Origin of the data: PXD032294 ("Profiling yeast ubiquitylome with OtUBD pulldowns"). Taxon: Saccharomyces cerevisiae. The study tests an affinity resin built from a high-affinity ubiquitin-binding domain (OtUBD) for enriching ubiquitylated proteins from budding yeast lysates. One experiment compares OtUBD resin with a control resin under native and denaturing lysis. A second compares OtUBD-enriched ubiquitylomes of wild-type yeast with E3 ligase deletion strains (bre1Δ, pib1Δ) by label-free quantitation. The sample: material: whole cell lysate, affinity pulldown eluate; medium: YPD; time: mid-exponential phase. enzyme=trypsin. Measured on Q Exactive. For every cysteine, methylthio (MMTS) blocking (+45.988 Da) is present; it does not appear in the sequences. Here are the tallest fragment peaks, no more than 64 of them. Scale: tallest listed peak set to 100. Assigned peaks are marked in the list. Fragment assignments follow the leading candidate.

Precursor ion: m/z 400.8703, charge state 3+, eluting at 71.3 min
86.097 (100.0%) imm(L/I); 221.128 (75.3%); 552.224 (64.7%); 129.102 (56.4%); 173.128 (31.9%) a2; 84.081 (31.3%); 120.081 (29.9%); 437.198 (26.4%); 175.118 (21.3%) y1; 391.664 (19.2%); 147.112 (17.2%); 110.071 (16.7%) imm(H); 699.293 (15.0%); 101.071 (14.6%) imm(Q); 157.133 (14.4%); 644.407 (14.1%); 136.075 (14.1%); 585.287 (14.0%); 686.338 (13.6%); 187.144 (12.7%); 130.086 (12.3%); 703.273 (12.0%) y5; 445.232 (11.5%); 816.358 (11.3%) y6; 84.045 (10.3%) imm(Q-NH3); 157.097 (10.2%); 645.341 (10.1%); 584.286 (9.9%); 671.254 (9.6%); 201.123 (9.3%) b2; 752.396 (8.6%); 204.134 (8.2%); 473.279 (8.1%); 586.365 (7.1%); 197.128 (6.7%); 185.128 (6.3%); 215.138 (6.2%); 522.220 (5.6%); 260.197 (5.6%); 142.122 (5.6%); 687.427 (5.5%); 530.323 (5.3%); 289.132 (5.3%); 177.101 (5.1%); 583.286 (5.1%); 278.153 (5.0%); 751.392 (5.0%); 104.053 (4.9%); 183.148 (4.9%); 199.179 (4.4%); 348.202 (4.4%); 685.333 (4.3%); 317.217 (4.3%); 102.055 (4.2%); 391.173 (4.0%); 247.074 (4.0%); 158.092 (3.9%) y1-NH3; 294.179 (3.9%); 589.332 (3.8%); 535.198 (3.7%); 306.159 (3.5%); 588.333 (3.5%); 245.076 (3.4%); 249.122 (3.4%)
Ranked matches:
- TVAILCNHQR | probable
Mods: only the fixed ones | Calculated monoisotopic mass: 1199.5903 Da | Precursor mass error: -1.0 ppm | Share of listed intensity explained: 26% | Bond coverage: 4 of 9 | Protein: DNA topoisomerase 1 (TOP1, P04786) | Protein's organism: Saccharomyces cerevisiae | Observed mass: 1199.589 Da